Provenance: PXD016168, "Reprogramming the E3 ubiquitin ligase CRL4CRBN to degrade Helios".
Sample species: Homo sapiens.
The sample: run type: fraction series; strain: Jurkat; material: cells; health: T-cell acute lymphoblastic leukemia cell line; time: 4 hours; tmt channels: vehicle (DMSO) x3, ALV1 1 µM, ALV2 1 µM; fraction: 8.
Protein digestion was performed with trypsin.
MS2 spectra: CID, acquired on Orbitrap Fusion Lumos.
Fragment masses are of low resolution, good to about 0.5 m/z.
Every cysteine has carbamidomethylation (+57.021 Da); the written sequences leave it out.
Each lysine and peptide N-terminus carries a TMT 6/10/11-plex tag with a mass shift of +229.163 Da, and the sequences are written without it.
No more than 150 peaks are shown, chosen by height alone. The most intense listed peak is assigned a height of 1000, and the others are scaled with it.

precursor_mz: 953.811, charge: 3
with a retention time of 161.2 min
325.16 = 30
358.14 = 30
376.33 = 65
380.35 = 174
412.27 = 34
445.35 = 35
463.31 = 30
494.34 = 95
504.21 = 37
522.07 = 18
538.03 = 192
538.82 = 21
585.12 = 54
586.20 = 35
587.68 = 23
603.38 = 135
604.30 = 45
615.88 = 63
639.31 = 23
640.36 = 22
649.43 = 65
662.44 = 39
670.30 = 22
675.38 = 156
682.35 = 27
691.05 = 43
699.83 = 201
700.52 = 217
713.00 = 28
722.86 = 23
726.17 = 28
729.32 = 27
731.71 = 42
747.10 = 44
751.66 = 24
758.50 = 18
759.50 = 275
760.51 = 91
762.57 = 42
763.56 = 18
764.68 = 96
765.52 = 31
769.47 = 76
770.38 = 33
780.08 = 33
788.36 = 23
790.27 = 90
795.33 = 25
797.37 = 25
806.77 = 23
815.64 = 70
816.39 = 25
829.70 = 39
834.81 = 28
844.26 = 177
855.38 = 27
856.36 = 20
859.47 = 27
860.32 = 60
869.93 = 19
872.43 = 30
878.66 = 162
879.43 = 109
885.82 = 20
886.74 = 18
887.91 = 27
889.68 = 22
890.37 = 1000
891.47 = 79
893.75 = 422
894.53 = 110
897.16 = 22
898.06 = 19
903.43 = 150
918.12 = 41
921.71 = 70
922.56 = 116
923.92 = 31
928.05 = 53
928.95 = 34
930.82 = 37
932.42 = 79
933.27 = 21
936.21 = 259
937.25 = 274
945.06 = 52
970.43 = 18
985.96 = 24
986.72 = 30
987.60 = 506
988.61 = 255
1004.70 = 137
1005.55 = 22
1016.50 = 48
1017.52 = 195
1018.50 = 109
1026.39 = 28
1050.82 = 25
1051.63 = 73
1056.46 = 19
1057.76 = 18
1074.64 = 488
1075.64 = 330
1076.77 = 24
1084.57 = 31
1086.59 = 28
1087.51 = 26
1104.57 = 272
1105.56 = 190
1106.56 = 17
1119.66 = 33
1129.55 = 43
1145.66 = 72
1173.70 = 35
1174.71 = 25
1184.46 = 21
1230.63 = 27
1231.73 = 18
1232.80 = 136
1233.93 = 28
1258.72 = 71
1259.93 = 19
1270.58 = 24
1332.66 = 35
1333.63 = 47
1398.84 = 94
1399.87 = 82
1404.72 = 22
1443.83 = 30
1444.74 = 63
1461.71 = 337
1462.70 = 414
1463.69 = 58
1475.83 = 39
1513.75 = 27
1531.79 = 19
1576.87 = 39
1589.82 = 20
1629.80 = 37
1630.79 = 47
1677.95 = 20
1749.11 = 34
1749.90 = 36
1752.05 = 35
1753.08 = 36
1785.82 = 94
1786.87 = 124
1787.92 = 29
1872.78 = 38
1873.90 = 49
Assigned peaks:
- y1, 376.33
- y4, 662.44
- y5, 759.50
- y5^2+, 380.35
- y6, 890.37
- y7, 987.60
- y7^2+, 494.34
- y8, 1074.64
- y8^2+, 538.03
- y9, 1173.70
- y10, 1230.63
- y12, 1398.84
- y12^2+, 699.83
- y13^2+, 764.68
- y15^2+, 878.66
- b3, 603.38
- b4, 700.52
- b7, 1017.52
- b8, 1104.57
- b10, 1332.66
- b11, 1461.71
- b13, 1629.80
- b14^2+, 844.26
- b15, 1785.82
- b15^2+, 893.75
- b16^2+, 937.25
- b8-H2O, 1086.59
- b3 13C, 604.30
- y5 13C, 760.51
- y6 13C, 891.47
- y7 13C, 988.61
- b7 13C, 1018.50
- y8 13C, 1075.64
- b8 13C, 1105.56
- y9 13C, 1174.71
- y10 13C, 1231.73
- y12 13C, 1399.87
- b15 13C, 1786.87
Putative IDs: {"MLEPEGMSPMEPAGVSPMPGTQK": "firm"}
Chemical formula: C117[13C]8H205N27[15N]2O38S4
Calculated mass: 2858.4092 Da
Intensity explained: 58%
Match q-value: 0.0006
Protein match: Condensin-2 complex subunit H2 (NCAPH2, Q6IBW4)
Precursor neutral mass: 2858.411 Da
Order not fixed by the main ion series: M1-E3, E5-M7, P9-M10, P12-A13, G20-Q22